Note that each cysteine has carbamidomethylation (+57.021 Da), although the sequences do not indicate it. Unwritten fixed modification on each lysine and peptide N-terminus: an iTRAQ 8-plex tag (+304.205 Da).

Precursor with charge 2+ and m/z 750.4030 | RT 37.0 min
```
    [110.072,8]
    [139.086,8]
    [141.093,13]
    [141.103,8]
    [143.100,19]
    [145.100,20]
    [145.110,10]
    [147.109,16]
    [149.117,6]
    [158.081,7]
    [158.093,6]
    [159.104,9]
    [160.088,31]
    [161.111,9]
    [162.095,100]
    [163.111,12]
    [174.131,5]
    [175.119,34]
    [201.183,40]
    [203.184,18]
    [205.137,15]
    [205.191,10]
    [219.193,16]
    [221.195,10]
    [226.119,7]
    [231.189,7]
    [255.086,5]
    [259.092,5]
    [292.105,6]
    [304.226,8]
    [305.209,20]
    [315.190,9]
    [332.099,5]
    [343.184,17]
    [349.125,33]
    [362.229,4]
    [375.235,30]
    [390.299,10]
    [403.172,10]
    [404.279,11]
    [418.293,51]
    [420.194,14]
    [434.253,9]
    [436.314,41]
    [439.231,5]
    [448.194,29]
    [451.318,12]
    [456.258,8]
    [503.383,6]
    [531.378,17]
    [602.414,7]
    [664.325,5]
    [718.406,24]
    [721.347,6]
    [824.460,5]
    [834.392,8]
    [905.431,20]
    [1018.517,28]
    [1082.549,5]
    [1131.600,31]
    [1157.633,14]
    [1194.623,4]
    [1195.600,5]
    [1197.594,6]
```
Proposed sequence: LIASM[Oxidation]SSDSLR
Confidence in the match: confident, 99%
Mods: oxidation on M5; Calculated monoisotopic mass: 1498.7968 Da
Interpreted peaks:
175.119  y1
375.235  y3
664.325  y6
418.293  b1
531.378  b2
602.414  b3
158.093  y1-NH3
834.392  y8-CH4SO
905.431  y9-CH4SO
1018.517  y10-CH4SO
390.299  a1
503.383  a2
718.406  p-CH4SO++
305.209  tag ion

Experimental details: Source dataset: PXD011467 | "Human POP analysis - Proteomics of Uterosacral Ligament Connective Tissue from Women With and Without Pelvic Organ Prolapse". This sample is of Homo sapiens origin. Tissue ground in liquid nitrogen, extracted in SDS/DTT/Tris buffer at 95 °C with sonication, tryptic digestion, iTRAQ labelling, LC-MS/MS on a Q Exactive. Sample details: material: uterosacral ligament connective tissue. Protein cleavage by trypsin. The instrument used was Q Exactive.